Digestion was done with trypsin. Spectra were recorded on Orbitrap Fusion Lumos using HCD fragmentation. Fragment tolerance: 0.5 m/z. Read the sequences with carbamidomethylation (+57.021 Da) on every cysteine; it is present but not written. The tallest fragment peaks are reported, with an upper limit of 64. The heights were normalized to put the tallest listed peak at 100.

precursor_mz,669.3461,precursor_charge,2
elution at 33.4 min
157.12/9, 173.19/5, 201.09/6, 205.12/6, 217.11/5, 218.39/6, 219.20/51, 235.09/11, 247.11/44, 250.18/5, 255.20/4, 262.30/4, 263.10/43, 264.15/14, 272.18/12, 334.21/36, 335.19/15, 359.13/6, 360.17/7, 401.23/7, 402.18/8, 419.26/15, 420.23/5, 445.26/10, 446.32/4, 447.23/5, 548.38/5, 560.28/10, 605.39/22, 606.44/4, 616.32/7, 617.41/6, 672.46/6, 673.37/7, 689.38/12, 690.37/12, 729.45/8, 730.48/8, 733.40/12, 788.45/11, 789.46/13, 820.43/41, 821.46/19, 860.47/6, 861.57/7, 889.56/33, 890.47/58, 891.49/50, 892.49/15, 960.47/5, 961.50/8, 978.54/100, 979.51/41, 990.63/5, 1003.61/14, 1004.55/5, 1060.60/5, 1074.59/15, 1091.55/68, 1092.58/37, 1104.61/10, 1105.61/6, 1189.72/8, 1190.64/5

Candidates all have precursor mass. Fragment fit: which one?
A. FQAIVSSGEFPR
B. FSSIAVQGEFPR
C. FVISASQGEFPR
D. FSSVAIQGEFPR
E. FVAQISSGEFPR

Answer: C, FVISASQGEFPR.

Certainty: very high
Peak labels:
978.54,y9
1091.55,y10
219.20,a2
891.49,y8
247.11,b2
979.51,y9 iso1
820.43,y7
1092.58,y10 iso1
605.39,b6 or y5
821.46,y7 iso1
419.26,y3
1074.59,y10-NH3
892.49,y8 iso1
733.40,y6 or b7
272.18,y2
157.12,y1-H2O
961.50,y9-NH3
401.23,y3-H2O
360.17,b3
447.23,b4
548.38,y4
420.23,y3 iso1
960.47,y9-H2O
255.20,y2-NH3